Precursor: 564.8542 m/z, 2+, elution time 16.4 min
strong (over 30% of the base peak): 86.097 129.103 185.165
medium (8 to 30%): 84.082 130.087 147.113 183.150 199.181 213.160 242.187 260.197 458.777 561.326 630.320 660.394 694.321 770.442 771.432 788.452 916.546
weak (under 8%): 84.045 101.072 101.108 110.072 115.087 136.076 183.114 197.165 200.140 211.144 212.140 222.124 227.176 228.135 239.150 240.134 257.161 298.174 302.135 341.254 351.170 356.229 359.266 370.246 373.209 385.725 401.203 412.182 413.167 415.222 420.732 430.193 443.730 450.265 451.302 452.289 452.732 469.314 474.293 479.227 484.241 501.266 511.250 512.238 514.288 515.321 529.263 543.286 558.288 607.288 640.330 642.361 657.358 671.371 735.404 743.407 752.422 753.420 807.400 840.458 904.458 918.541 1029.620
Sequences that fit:
1. VLKQVSDVLK, 0.99
Modifications: none | Molecular formula: C51H93N13O15 | Cleavages seen: 9 of 9 | Source protein: OmpA-like domain-containing protein (NITMOv2_2507, A0A0K2GD97) | Residues the ladder does not order: none
Explained peaks: 129.10 y_1-H2O, 86.10 imm(L/I), 185.17 a_2, 84.08 imm(K-NH3), 147.11 y_1, 788.45 y_7, 130.09 y_1-NH3, 771.43 y_7-NH3, 660.39 y_6, 916.55 y_8, 260.20 y_2, 770.44 b_7, 458.78 y_8 2+, 242.19 y_2-H2O, 561.33 y_5, 213.16 b_2, 359.27 y_3, 302.14 int VSD, 469.31 b_4, 450.27 y_8-NH3 2+, 430.19 int QVSD, 228.14 int QV, 101.07 imm(Q), 415.22 int SDVL, 401.20 int VSDV, 515.32 y_9 2+, 474.29 y_4, 257.16 int KQ, 84.05 imm(Q-NH3), 200.14 int QV-CO, 370.25 int LKQ, 753.42 b_7-NH3, 101.11 imm(K), 385.73 b_7 2+, 356.23 int KQV, 341.25 b_3, 451.30 b_4-H2O, 452.29 b_4-NH3
Probably co-isolated: LLPLSGAGAGM(ox)K/2 at m/z 565.82, with 227.18 b_2, 351.17 y_3, 479.23 y_5, 607.29 y_7, 694.32 y_8, 807.40 y_9, 904.46 y_10

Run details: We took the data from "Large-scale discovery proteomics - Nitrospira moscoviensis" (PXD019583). The sample was obtained from Nitrospira moscoviensis. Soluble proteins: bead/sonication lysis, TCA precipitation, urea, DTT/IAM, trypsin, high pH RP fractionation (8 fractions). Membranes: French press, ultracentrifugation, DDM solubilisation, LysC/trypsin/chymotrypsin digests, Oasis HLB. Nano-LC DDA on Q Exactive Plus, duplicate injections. Sample conditions: strain: M-1; genome: NZ_CP011801.1; material: cells; medium: NOB mineral salts medium with nitrite; setting: membrane bioreactor, steady state; extract: membrane protein fraction (DDM solubilised). Cleavage enzyme: trypsin.